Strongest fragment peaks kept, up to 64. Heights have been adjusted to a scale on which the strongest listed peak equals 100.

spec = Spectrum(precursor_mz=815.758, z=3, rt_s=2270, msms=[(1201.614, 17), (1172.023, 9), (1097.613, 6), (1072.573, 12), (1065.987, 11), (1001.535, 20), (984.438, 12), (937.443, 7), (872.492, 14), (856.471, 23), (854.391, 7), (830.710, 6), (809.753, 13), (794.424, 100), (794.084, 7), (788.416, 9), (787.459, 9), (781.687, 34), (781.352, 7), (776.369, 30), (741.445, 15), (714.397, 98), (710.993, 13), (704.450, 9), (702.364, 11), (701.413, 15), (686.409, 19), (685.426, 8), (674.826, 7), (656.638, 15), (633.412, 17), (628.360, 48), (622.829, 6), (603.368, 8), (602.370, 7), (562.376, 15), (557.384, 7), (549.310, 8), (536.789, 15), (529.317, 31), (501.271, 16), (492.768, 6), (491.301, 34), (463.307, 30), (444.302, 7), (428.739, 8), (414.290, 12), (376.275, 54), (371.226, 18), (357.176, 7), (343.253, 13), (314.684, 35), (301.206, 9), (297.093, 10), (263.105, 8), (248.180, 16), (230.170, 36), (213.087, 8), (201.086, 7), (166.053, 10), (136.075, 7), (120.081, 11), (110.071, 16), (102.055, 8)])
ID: (tmt)-LTLEGEEAEM(ox)LQDIHDK(tmt) - 99%
Molecular formula: C99[13C]8H175N23[15N]2O37S
Monoisotopic mass: 2444.2511 Da
Explained intensity: 48%
Order taken from the database: E4-E6
Matched peaks: {"376.275": "y1", "491.301": "y2", "628.360": "y3", "314.684": "y3++", "741.445": "y4", "371.226": "y4++", "856.471": "y5", "428.739": "y5++", "492.768": "y6++", "1097.613": "y7", "549.310": "y7++", "622.829": "y8++", "343.253": "b1", "444.302": "b2", "557.384": "b3", "872.492": "b6", "1001.535": "b7", "1072.573": "b8", "1201.614": "b9", "794.424": "prec-CH4SO+++", "809.753": "prec-H2O+++", "357.176": "LQD internal", "102.055": "immonium E", "110.071": "immonium H", "230.170": "whole tag"}

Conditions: The sample under study is from Oceanidesulfovibrio marinus. The sample: run type: fraction series; strain: CS1; material: cells. Digest: trypsin. Acquisition details: instrument Q Exactive Plus, fragmentation HCD.